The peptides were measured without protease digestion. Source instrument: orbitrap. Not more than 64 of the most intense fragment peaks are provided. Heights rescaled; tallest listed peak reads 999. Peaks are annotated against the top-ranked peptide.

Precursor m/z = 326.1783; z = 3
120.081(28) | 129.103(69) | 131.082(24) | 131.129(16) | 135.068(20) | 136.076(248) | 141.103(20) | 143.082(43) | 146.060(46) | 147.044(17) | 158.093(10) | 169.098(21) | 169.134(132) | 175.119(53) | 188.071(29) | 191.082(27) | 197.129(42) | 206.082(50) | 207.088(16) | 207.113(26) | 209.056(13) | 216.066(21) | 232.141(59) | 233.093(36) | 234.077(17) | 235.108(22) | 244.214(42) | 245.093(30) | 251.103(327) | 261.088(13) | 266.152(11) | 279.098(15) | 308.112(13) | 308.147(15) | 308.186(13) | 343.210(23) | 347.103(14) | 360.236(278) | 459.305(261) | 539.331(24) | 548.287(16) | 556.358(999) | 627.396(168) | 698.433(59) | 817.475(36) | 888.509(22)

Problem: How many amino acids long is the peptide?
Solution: It has 9 residues.

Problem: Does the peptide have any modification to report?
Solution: Nope.

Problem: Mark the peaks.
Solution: 175.119 (y1 +R); 232.141 (y2 +G); 360.236 (y3 +K); 459.305 (y4 +V); 556.358 (y5 +P); 627.396 (y6 +A); 698.433 (y7 +A); 279.098 (b2 +DY); 158.093 (y1-NH3); 343.210 (y3-NH3); 539.331 (y5-NH3); 261.088 (b2-H2O); 251.103 (a2); 141.103 (internal AP-CO); 143.082 (internal AA); 169.098 (internal AP); 169.134 (internal PV-CO); 197.129 (internal PV); 207.113 (internal YA-CO); 235.108 (internal YA); 136.076 (immonium Y)

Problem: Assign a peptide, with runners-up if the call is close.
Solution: DYAAPVKGR (very high)

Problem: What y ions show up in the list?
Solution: y1, y2, y3, y4, y5, y6 and y7.

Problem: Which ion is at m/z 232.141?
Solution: m/z 232.141 is due to y2, that is, the last 2 residues (GR), charge 1+.